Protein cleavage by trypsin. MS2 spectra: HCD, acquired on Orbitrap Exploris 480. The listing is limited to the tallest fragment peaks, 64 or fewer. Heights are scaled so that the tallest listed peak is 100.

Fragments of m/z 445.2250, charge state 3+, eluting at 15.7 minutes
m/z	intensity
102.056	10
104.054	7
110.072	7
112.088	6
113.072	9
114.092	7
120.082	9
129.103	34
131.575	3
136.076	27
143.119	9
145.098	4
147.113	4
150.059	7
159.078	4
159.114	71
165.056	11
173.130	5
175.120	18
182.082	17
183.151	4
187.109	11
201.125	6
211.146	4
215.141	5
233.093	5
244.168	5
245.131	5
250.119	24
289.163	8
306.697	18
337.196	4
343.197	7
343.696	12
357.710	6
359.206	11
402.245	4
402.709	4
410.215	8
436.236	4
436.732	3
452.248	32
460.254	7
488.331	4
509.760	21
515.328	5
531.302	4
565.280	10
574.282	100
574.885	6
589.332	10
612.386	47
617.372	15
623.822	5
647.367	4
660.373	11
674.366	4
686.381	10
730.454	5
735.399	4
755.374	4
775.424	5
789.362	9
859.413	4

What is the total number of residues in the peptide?
11 residues.

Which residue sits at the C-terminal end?
Arginine, written R.

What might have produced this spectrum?
SVEDVMVRENR (99%)

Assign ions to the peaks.
immonium E = 102.056; immonium M = 104.054; immonium R-NH3 = 112.088; a2 = 159.114; y1 = 175.120; b2 = 187.109; y2 = 289.163; y5^2 = 337.196; y6^2 = 402.709; y7^2 = 452.248; y8^2 = 509.760; y9-H2O^2 = 565.280; y9^2 = 574.282; y10^2 = 623.822

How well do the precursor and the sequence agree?
The mass error is +5.7 ppm, as the calculated m/z is 445.2225.